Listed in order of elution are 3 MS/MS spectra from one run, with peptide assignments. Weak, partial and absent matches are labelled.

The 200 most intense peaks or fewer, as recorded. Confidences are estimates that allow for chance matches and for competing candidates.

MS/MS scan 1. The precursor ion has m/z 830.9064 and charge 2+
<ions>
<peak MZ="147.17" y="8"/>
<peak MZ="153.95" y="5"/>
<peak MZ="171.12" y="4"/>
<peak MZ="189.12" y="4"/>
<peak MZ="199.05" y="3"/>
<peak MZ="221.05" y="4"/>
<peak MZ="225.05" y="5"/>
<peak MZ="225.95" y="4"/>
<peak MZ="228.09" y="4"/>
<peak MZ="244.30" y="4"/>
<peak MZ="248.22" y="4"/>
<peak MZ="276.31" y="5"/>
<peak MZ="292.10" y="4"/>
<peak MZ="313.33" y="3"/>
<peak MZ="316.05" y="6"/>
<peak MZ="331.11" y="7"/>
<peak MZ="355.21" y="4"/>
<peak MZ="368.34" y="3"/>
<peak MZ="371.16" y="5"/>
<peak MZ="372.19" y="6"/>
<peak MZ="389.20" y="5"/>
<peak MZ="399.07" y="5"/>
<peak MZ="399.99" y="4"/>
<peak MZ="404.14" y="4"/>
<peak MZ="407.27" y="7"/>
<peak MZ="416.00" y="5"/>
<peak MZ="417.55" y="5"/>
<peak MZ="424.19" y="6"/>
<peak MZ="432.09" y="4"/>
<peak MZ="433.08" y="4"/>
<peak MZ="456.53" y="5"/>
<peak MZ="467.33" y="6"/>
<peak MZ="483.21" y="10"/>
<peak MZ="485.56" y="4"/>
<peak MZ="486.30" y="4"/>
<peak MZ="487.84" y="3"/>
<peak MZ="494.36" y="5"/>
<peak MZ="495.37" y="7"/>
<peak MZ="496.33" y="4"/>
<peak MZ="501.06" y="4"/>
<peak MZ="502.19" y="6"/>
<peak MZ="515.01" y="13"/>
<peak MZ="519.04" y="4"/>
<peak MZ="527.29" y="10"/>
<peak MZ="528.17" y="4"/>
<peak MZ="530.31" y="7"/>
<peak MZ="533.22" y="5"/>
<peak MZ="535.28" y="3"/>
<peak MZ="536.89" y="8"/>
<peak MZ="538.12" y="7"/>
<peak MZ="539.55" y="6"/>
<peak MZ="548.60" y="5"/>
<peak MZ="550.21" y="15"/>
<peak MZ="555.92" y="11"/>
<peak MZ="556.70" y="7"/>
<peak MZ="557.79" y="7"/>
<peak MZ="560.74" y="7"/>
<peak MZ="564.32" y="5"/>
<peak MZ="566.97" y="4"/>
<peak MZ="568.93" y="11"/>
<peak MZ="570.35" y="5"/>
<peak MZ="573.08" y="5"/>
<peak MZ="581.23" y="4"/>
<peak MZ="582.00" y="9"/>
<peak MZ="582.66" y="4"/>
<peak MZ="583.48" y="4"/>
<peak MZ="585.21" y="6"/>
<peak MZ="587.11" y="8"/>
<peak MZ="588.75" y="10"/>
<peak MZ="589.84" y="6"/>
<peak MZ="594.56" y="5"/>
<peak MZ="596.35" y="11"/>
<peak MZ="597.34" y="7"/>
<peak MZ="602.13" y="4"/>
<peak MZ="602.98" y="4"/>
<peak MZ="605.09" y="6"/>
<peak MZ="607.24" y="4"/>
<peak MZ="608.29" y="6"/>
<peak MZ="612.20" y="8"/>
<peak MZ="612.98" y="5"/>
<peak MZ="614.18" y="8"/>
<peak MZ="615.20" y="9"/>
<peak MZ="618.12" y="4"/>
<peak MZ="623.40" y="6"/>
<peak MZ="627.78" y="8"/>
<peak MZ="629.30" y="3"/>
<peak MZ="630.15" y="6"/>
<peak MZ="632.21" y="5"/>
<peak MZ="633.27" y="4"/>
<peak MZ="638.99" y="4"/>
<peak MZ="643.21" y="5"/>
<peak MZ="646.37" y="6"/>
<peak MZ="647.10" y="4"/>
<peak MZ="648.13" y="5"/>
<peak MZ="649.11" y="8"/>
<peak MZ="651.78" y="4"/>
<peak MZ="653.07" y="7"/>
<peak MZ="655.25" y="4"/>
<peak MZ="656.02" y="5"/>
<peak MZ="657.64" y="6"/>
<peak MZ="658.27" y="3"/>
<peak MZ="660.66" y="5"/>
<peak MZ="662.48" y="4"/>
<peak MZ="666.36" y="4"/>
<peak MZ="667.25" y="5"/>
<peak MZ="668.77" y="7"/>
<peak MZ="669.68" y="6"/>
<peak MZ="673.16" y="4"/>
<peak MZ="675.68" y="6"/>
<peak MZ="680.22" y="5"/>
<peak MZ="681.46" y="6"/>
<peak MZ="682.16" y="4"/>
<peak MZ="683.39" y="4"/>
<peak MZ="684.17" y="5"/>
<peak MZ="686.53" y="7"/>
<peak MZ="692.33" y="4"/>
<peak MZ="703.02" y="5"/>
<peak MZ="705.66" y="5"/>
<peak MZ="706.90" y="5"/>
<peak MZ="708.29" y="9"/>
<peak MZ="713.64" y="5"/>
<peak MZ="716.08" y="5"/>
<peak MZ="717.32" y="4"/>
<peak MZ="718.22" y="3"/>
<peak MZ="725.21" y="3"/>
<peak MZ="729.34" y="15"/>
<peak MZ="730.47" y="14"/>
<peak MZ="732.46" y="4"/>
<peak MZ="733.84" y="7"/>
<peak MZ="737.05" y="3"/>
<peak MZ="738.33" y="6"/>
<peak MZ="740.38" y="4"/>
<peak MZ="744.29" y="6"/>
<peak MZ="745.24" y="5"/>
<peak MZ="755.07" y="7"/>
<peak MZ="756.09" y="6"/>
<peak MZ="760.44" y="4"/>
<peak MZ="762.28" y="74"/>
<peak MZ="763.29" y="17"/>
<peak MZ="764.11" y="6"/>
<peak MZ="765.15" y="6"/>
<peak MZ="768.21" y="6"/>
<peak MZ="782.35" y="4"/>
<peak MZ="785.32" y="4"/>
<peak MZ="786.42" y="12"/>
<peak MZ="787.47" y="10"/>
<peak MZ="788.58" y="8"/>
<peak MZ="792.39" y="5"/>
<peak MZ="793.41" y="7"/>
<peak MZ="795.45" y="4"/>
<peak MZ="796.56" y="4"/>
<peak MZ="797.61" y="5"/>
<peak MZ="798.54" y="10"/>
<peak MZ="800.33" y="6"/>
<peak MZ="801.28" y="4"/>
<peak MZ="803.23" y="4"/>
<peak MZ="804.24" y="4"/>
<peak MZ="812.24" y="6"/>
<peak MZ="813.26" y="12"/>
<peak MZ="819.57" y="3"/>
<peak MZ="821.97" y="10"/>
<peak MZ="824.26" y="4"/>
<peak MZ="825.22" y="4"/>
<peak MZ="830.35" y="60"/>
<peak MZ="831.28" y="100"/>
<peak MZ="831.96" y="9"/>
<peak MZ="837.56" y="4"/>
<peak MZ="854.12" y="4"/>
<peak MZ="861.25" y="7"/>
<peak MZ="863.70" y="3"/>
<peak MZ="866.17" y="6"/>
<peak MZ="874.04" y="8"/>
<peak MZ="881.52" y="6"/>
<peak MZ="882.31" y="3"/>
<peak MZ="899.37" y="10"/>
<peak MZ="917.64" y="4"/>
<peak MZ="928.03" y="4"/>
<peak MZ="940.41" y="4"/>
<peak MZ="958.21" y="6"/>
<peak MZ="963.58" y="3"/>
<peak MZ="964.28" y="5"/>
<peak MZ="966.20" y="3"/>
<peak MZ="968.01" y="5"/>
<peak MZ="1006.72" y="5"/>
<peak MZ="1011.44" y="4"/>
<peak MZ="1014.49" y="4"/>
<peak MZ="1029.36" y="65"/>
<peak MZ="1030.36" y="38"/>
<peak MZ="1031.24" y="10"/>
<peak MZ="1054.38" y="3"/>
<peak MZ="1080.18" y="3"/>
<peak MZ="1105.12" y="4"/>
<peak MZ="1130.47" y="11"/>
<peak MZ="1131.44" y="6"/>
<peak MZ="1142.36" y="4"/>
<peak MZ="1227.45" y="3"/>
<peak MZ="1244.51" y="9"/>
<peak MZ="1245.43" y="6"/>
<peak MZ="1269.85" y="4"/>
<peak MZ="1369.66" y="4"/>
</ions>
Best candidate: LSN[Deamidated]TNTPAVPQSSDTK
Certainty: very likely
Modified residues: deamidation on N3
Explained intensity: 23%
Taxon: Filifactor alocis
Annotation: 147.17 = y1 | 316.05 = b3 | 399.07 = b4-18 | 432.09 = y4-18 | 614.18 = b6-18 | 615.20 = b6-17 | 632.21 = b6 | 729.34 = b7 | 744.29 = y7-18 | 762.28 = y7 | 763.29 = y7 isotope | 782.35 = b8-18 | 800.33 = b8 | 801.28 = b8 isotope | 821.97 = p-18(2+) | 861.25 = y8 | 899.37 = b9 | 1011.44 = y10-18 | 1029.36 = y10 | 1030.36 = y10 isotope | 1130.47 = y11 | 1131.44 = y11 isotope | 1244.51 = y12 | 1245.43 = y12 isotope

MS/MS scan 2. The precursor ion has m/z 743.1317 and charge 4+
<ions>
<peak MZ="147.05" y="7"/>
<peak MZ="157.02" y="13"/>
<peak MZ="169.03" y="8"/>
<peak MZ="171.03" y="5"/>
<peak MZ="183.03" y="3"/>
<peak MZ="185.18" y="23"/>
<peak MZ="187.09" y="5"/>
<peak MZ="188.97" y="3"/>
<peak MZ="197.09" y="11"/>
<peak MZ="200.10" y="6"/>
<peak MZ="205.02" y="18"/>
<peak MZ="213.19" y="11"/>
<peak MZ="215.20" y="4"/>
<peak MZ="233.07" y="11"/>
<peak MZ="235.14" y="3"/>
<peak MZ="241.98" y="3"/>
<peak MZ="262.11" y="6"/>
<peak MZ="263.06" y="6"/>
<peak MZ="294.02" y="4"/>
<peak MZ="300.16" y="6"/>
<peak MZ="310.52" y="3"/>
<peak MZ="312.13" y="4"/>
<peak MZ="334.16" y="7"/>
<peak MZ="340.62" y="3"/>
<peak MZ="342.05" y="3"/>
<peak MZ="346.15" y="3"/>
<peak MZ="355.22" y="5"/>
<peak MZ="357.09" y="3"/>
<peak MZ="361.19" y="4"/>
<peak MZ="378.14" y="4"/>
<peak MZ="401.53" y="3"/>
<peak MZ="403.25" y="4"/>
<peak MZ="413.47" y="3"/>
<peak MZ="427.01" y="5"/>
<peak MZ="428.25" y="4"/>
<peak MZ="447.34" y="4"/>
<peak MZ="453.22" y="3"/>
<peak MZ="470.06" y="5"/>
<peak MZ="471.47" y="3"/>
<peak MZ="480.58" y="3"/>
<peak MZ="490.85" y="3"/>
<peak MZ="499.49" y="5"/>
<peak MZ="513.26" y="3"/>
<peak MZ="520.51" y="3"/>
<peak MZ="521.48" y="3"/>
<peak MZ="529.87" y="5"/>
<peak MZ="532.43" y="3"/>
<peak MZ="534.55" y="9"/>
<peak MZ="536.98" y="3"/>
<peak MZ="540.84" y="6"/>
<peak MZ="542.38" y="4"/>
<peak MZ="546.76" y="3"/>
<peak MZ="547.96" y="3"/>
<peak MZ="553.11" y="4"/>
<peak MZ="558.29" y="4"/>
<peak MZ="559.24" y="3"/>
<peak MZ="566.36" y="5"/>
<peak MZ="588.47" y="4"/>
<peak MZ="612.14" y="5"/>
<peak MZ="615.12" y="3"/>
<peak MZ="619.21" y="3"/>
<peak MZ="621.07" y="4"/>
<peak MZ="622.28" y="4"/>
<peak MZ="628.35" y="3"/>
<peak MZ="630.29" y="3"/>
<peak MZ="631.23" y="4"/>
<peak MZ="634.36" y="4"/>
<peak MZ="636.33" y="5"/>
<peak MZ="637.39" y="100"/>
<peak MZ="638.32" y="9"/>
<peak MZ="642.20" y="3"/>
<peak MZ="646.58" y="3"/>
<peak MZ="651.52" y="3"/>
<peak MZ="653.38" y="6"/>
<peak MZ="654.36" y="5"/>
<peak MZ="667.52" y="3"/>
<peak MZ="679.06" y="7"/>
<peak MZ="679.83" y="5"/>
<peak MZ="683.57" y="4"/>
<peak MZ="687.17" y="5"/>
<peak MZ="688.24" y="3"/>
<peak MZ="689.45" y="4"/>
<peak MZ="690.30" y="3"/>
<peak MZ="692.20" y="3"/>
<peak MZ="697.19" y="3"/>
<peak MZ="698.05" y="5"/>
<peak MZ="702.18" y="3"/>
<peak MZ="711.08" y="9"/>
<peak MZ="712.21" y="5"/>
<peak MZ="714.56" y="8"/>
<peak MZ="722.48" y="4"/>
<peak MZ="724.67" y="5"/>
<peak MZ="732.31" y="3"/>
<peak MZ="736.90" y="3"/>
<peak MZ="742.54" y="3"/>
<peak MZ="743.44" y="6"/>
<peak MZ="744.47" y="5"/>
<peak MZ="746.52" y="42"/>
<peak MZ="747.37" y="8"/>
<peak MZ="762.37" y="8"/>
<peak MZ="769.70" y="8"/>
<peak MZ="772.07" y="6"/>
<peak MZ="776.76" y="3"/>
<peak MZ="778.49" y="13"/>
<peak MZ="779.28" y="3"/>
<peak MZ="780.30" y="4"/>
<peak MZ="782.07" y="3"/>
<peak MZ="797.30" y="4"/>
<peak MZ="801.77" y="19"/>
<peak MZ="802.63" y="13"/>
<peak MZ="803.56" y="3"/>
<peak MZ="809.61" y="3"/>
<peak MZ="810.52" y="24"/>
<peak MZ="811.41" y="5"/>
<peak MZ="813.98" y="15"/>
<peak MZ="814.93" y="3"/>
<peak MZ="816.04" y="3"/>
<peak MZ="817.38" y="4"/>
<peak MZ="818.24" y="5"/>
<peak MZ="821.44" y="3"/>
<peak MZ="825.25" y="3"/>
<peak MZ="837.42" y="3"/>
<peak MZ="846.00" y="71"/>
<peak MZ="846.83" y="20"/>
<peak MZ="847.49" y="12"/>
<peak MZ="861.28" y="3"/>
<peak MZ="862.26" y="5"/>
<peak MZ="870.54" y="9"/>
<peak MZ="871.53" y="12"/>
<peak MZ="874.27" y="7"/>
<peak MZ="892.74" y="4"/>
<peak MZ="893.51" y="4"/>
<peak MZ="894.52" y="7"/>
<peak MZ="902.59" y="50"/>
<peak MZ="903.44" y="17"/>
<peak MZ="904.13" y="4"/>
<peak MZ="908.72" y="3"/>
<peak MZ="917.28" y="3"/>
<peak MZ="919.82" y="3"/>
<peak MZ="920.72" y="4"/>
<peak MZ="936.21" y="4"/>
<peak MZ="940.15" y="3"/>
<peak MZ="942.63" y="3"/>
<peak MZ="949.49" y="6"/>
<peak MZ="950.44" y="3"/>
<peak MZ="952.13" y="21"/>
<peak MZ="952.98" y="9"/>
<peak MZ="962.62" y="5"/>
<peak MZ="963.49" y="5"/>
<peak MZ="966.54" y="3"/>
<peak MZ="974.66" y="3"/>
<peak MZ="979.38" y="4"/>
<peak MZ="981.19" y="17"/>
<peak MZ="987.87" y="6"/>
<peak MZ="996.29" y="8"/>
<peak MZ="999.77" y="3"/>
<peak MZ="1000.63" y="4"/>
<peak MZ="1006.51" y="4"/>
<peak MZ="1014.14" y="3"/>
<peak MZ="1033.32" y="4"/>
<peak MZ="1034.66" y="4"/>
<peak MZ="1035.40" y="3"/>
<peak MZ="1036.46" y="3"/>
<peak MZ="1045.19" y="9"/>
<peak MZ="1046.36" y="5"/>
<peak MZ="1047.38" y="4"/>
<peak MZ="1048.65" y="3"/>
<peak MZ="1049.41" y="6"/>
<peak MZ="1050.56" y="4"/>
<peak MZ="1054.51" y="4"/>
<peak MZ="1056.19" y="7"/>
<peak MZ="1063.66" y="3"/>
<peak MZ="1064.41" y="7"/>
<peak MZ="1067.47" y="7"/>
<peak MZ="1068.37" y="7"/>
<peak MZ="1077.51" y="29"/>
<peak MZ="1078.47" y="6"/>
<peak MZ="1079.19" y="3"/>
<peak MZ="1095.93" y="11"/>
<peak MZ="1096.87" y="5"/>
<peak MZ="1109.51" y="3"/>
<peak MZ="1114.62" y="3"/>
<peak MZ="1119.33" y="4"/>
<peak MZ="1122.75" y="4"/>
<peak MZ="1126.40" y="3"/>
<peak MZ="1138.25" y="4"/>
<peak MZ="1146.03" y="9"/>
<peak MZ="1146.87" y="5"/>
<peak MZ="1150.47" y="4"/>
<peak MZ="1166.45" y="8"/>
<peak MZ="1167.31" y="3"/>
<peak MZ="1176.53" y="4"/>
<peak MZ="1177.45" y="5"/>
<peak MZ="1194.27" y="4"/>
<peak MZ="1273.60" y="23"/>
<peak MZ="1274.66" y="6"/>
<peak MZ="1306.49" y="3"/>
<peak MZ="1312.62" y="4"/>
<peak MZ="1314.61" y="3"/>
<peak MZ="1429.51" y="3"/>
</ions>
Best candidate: TMLGYLTTDAVIAQADLQDM[Oxidation]LTRAVDK
Certainty: near certain
Modified residues: oxidation on M20
Explained intensity: 25%
Taxon: Filifactor alocis
Peptide ends: one end was not made by the enzyme
Annotation: 147.05 = y1 | 205.02 = a2 | 233.07 = b2 | 262.11 = y2 | 346.15 = b3 | 361.19 = y3 | 403.25 = b4 | 566.36 = b5 | 689.45 = y6 | 711.08 = y12(2+) | 746.52 = y13(2+) | 780.30 = b7 | 810.52 = y14(2+) | 846.00 = y15(2+) | 902.59 = y16(2+) | 949.49 = y8 | 950.44 = y8 isotope | 952.13 = y17(2+) | 1045.19 = y19(2+) | 1067.47 = b10 | 1095.93 = y20(2+) | 1146.03 = y21(2+) | 1166.45 = b11 | 1167.31 = b11 isotope

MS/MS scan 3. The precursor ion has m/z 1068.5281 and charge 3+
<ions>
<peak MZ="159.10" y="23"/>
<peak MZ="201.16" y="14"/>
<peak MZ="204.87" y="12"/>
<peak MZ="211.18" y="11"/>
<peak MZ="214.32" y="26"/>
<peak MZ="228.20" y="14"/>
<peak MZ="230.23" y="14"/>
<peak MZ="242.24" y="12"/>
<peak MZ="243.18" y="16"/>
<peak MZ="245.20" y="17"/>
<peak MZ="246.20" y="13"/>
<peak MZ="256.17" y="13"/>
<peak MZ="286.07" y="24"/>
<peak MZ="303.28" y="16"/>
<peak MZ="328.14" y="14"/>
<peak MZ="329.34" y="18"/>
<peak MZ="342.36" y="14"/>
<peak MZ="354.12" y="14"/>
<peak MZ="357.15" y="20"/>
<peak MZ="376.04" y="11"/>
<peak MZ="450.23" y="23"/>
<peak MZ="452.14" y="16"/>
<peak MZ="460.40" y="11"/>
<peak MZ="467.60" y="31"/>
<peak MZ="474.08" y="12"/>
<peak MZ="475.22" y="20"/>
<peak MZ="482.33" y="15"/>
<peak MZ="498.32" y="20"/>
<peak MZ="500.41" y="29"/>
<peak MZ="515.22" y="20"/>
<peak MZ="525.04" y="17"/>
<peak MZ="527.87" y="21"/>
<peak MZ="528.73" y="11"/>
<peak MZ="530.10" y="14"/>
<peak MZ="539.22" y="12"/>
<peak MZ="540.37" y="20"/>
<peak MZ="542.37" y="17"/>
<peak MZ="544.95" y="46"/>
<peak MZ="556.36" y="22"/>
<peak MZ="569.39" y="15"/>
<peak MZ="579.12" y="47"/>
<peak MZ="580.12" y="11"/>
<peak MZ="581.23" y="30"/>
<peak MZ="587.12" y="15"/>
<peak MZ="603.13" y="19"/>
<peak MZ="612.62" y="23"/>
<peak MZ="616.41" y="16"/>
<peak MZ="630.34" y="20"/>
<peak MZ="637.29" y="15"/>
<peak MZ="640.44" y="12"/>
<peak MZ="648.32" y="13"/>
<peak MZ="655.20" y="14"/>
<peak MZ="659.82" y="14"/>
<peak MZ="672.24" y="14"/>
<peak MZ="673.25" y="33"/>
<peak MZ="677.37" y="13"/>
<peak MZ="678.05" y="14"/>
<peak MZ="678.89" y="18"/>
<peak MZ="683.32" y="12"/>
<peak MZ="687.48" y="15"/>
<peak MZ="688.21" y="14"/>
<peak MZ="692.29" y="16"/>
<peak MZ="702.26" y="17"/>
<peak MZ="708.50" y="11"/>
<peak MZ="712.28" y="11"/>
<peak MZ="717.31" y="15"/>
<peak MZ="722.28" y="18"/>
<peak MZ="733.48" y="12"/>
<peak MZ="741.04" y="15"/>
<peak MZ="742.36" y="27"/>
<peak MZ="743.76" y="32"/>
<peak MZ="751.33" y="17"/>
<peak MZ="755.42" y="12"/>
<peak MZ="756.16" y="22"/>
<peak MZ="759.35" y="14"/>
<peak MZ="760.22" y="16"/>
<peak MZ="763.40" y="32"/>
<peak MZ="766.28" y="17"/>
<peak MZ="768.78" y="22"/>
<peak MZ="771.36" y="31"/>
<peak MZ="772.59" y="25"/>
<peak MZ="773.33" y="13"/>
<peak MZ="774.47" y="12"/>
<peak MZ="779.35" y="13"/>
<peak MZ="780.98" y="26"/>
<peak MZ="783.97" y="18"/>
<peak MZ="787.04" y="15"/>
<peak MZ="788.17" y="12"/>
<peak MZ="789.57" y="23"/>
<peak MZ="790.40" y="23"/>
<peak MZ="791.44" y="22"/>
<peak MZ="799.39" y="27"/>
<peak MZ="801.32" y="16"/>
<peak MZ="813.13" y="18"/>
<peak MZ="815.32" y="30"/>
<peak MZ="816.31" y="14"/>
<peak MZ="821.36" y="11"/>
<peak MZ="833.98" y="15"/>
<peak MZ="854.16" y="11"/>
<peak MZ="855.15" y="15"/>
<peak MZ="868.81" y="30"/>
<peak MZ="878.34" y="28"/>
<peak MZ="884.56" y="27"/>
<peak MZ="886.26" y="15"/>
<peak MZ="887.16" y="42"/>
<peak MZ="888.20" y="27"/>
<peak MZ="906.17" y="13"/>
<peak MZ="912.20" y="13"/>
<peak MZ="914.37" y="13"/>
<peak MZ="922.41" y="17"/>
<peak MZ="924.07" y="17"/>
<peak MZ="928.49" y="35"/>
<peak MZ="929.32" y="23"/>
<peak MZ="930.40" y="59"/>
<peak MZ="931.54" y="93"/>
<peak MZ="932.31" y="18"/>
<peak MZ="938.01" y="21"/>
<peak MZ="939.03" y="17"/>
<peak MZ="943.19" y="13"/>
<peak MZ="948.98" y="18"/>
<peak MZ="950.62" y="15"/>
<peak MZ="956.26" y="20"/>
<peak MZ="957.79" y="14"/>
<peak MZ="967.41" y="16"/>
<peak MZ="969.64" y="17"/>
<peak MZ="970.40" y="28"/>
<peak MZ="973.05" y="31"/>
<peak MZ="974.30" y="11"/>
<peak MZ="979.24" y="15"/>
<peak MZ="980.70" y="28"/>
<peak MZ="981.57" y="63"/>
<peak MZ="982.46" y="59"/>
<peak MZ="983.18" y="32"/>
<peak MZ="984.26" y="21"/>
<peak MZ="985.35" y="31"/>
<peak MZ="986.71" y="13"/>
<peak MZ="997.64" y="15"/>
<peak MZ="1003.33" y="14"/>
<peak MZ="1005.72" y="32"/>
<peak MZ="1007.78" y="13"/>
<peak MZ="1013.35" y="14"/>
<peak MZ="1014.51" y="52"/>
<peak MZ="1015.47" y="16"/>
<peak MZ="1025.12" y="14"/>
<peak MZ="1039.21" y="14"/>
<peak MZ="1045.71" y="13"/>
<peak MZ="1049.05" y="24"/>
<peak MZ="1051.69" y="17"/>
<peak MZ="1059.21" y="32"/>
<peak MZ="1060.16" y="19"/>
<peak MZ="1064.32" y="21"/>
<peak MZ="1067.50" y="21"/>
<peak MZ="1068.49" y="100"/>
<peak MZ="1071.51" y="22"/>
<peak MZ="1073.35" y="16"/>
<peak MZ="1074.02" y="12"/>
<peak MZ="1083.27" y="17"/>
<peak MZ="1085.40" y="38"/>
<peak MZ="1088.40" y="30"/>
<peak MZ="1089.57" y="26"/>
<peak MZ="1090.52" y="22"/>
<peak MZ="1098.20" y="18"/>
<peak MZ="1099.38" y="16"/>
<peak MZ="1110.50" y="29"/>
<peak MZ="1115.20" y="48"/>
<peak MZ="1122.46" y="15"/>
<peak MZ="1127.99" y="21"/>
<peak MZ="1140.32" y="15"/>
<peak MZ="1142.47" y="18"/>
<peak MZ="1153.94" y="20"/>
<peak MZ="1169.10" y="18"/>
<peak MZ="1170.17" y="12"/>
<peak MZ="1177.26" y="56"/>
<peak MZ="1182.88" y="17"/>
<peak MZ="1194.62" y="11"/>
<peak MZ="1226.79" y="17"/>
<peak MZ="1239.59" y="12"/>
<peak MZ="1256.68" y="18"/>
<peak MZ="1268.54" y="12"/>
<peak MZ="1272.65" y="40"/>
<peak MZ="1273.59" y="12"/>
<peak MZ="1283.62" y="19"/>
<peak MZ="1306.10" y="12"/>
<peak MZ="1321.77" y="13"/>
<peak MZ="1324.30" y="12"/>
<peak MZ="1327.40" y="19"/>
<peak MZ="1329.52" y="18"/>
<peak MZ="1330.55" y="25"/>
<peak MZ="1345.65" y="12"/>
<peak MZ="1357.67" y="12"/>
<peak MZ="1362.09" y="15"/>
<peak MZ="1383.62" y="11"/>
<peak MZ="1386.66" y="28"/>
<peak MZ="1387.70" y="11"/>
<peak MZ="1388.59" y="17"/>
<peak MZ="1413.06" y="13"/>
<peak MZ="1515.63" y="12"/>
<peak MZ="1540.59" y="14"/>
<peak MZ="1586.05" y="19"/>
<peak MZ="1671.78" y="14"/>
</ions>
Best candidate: DADNANSALLVGVTPDDFGGPSPLDAIEFQR as its M+2 isotope
Certainty: toss-up
Other possibilities: DADNAN[Deamidated]SALLVGVTPDDFGGPSPLDAIEFQR as its M+1 isotope (long shot); DADN[Deamidated]ANSALLVGVTPDDFGGPSPLDAIEFQR as its M+1 isotope (long shot)
Annotation under the best match: 303.28 = y2 | 450.23 = y3 | 544.95 = y9(2+) | 579.12 = y4 | 580.12 = y4 isotope | 688.21 = b7 | 692.29 = y5 | 759.35 = b8 | 763.40 = y6 | 878.34 = y7 | 981.57 = y18(2+) | 985.35 = b10 | 1088.40 = y9 | 1272.65 = y11 | 1273.59 = y11 isotope | 1329.52 = y12 | 1386.66 = y13 | 1387.70 = y13 isotope

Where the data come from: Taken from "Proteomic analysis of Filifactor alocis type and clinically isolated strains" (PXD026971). Species: Filifactor alocis. The peptides result from digestion with trypsin. MS/MS on Orbitrap Fusion, fragmentation by HCD. Fragments were measured at unit resolution, so match them within 0.5 m/z.